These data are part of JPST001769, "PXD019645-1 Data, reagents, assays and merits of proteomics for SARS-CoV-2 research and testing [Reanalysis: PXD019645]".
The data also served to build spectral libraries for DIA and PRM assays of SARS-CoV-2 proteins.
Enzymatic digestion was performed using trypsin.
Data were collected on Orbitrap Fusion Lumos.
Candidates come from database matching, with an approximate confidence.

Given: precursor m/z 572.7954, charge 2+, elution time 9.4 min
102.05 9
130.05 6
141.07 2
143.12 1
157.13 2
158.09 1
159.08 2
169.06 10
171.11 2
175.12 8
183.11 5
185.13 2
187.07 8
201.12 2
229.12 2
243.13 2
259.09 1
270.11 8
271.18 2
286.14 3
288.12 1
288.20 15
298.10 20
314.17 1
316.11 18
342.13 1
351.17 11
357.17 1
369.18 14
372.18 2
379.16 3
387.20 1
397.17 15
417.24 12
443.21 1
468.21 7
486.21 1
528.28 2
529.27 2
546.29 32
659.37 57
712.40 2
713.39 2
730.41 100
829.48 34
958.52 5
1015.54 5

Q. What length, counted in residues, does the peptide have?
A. Peptide length = 10 residues.

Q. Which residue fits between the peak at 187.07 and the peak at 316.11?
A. Taking the difference yields 129.04, in agreement with glutamate (E), residue mass 129.04.

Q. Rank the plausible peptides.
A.
- EGEVALEELR	0.99

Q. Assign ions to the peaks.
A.
102.05: a_1
143.12: int. VA-CO
157.13: int. AL-CO
158.09: y_1-NH3
159.08: a_2
169.06: b_2-H2O
171.11: int. VA
175.12: y_1
185.13: int. AL
187.07: b_2
201.12: int. EV-CO
229.12: int. EV
243.13: int. LE
259.09: int. EE
271.18: y_2-NH3
286.14: int. GEV
288.12: a_3
288.20: y_2
298.10: b_3-H2O
314.17: int. ALE
316.11: b_3
357.17: int. GEVA
372.18: int. LEE
397.17: b_4-H2O
417.24: y_3
443.21: int. ALEE
468.21: b_5-H2O
486.21: b_5
528.28: y_4-H2O
529.27: y_4-NH3
546.29: y_4
659.37: y_5
712.40: y_6-H2O
713.39: y_6-NH3
730.41: y_6
829.48: y_7
958.52: y_8
1015.54: y_9

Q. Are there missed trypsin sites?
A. The peptide contains none.